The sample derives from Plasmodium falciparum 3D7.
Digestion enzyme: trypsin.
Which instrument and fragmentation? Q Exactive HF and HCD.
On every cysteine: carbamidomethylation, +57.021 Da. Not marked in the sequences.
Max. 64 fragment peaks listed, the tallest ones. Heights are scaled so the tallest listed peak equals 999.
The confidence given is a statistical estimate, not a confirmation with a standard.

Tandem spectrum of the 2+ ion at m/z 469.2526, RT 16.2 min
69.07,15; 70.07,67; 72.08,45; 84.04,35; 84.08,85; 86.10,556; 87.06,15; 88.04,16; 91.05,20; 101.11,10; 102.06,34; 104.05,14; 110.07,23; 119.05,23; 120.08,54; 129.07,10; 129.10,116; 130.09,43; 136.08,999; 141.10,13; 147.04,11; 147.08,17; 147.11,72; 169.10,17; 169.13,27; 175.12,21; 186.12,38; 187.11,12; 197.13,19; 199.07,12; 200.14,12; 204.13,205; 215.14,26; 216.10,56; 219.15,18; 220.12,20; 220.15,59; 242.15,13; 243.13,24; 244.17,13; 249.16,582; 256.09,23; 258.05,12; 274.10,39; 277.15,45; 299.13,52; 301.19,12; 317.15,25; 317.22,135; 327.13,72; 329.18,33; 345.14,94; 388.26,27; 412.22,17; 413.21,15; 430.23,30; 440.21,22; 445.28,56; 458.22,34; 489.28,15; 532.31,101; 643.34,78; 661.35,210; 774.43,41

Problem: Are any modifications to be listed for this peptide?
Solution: None to report.

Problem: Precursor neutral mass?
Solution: Computed: 936.491 Da. Method: (m/z − 1.00728) × 2.

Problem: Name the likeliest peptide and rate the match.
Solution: YIESGALGK
Estimated confidence: 0.99
Lower-ranked matches: none

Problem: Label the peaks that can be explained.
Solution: imm. E-H2O (84.04); imm. K-NH3 (84.08); imm. L/I (86.10); imm. K (101.11); imm. E (102.06); internal GA (129.07); y1-H2O (129.10); y1-NH3 (130.09); imm. Y (136.08); y1 (147.11); y2-H2O (186.12); y2-NH3 (187.11); y2 (204.13); internal IE-CO (215.14); internal SGA (216.10); internal GAL (242.15); internal IE (243.13); a2 (249.16); internal ESG-H2O (256.09); internal ESG (274.10); b2 (277.15); y3 (317.22); internal SGAL (329.18); internal ESGA (345.14); y4 (388.26); y5 (445.28); y6 (532.31); y7-H2O (643.34); y7 (661.35); y8 (774.43)